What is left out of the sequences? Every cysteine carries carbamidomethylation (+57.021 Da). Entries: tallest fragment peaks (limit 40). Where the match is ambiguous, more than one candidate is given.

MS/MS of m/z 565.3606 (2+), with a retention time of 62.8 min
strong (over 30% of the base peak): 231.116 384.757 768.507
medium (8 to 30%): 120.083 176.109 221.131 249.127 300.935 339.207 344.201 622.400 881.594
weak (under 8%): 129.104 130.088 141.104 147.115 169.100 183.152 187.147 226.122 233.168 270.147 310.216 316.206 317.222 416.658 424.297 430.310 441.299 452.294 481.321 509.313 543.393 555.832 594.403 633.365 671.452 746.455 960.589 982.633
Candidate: FTIPQLLGIK [99%]
Molecular formula: C55H92N12O13 | Explained intensity: 82% | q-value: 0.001 | Protein's organism: Carnobacterium maltaromaticum | Residues the ladder does not order: G8-I9
Interpreted peaks: 147.115 [y1] | 317.222 [y3] | 430.310 [y4] | 543.393 [y5] | 671.452 [y6] | 768.507 [y7] | 384.757 [y7(2+)] | 881.594 [y8] | 441.299 [y8(2+)] | 982.633 [y9] | 249.127 [b2] | 129.104 [y1-H2O] | 130.088 [y1-NH3] | 231.116 [b2-H2O] | 344.201 [b3-H2O] | 221.131 [a2] | 226.122 [internal PQ] | 339.207 [internal IPQ] | 452.294 [internal IPQL] | 509.313 [internal PQLLG] | 622.400 [internal PQLLGI] | 120.083 [F immonium]

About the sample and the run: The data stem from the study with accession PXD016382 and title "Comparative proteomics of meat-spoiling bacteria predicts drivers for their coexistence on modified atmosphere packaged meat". Digested with trypsin. Instrument: Q Exactive HF-X (fragmentation by HCD).